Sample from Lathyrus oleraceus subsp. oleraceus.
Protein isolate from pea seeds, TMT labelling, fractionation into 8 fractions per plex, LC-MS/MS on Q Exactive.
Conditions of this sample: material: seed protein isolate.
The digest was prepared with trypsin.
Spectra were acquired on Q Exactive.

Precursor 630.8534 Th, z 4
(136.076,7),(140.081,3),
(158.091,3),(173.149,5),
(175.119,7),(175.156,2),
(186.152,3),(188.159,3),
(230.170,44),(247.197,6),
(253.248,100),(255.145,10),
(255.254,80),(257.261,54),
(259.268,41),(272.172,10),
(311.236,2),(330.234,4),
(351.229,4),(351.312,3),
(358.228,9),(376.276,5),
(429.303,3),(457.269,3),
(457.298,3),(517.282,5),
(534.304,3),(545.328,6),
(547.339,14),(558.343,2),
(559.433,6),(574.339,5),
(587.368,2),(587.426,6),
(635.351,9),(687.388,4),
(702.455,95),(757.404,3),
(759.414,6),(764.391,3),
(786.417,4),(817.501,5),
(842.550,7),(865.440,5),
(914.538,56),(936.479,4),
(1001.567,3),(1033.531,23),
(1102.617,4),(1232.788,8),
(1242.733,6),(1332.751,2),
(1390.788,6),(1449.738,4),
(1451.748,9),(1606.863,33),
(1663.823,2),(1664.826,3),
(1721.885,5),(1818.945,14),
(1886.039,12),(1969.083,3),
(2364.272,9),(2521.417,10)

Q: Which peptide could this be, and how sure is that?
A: {"[+229.1629]-K[+229.1629]DPN[+0.9840]SEK[+229.1629]PATETYVPR": "99%"}

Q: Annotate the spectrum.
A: 175.119 -> y1, 272.172 -> y2, 534.304 -> y4, 635.351 -> y5, 764.391 -> y6, 865.440 -> y7, 936.479 -> y8, 1033.531 -> y9, 1390.788 -> y10, 1606.863 -> y12, 1721.885 -> y13, 1818.945 -> y14, 587.426 -> b1, 702.455 -> b2, 914.538 -> b4, 1001.567 -> b5, 1886.039 -> b11, 158.091 -> y1-NH3, 255.145 -> y2-NH3, 517.282 -> y4-NH3, 687.388 -> y10-NH3(2+), 1969.083 -> b12-H2O, 559.433 -> a1, 574.339 -> SEK[+229.1629] internal, 786.417 -> PN[+0.9840]SEK[+229.1629] internal, 136.076 -> imm Y, 230.170 -> cleaved tag

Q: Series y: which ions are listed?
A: y1, y2, y4, y5, y6, y7, y8, y9, y10, y12, y13 and y14.

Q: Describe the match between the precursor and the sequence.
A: We calculate m/z 630.8533, so the error is +0.2 ppm.

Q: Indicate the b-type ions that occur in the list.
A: b1, b2, b4, b5 and b11.

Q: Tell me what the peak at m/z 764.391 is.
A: What appears at m/z 764.391 is y6, namely the last 6 residues (ETYVPR), charge 1+.